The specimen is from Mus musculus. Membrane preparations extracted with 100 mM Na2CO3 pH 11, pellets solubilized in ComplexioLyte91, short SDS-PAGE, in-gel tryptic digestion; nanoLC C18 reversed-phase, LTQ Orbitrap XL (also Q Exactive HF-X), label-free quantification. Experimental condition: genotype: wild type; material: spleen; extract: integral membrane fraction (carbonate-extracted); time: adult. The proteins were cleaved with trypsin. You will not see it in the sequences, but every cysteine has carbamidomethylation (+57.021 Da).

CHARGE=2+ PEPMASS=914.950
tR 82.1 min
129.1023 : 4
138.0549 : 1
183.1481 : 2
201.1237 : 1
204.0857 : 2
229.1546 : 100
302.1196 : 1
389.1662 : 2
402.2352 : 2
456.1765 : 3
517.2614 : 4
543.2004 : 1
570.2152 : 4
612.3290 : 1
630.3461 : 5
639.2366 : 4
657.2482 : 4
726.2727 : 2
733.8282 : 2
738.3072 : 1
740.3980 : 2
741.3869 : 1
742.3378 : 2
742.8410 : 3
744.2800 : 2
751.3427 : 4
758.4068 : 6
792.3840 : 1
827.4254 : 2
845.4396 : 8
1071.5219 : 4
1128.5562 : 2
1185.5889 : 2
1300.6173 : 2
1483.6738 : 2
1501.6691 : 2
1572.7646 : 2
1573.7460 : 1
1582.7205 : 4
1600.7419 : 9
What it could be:
1. KSSVDIQSPEGGDNSVPL 99%
Calculated mass: 1827.8850 Da | Matched intensity: 85% | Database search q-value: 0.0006 | Organism: Mus musculus | Neutral mass: 1827.885 Da | Order not fixed by the main ion series: K1-V4, P9-E10, N14-S15, P17-L18
Assigned peaks: y2 229.1546, b16 1600.7419, b8 845.4396, b7 758.4068, b6 630.3461, b10 1071.5219, b5 517.2614, b15++ 751.3427, b16-H2O 1582.7205, internal PEGGDN 570.2152, internal PEGGD 456.1765, b15-H2O++ iso1 742.8410, b15-H2O++ 742.3378, b15-H2O 1483.6738, b8-H2O 827.4254, b15 1501.6691, b13 1300.6173, b4 402.2352, b11 1128.5562, internal SSVD 389.1662, b7-H2O 740.3980, b12 1185.5889, b7-NH3 741.3869, b6-H2O 612.3290